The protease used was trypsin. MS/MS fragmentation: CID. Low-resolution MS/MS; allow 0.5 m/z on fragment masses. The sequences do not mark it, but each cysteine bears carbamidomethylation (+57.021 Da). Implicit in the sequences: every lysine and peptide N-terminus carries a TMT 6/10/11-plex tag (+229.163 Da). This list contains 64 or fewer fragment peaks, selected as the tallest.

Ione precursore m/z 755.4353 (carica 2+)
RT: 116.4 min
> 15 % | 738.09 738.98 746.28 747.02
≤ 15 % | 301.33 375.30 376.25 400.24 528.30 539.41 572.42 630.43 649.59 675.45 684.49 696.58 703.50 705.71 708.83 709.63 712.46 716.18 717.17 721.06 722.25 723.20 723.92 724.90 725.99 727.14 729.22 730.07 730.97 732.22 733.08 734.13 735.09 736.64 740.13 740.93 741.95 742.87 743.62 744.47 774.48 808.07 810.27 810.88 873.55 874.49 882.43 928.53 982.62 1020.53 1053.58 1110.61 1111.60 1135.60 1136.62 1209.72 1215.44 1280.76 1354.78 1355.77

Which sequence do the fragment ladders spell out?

The precursor sits at m/z 755.4353 with charge 2+, so the neutral mass is 1508.856 Da.

Start at 19.018 (water plus a proton) and follow the y series from the C-terminus:
y? 375.30: +356.28 = a gap of unknown composition
y? 982.62: +607.32 = a gap of unknown composition
y? 1053.58: +70.96 = A
y? 1110.61: +57.03 = G
y? 1209.72: +99.11 = V
MH+ - last y ion: 300.14 = A with the terminal +229.16

The b series is read from the N-terminus and starts from a proton (1.007):
b1 301.33: +300.32 = A with the terminal +229.16
b2 400.24: +98.91 = V
b? 528.30: +128.06 = possibly Q, or A + G
b? 675.45: +147.15 = F
b? 774.48: +99.03 = V
b? 873.55: +99.07 = V
b? 1020.53: +146.98 = F
b? 1135.60: +115.07 = D
Final b -> MH+ less water: 356.25 = a gap of unknown composition

That gives AVGAFVVFD<356.28>; these steps do not settle the rest.

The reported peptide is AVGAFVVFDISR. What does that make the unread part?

ISR accounts for the 356.28 gap (calc. 356.217).
Calculated mass 1508.855 Da; observed 1508.856 Da.

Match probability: 99%
Interpreted peaks: y3 at 375.30, y8 at 982.62, y9 at 1053.58, y10 at 1110.61, y11 at 1209.72, b1 at 301.33, b2 at 400.24, b4 at 528.30, b5 at 675.45, b6 at 774.48, b7 at 873.55, b8 at 1020.53, b9 at 1135.60, prec-H2O 2+ at 746.28, b7 iso1 at 874.49, y10 iso1 at 1111.60, b9 iso1 at 1136.62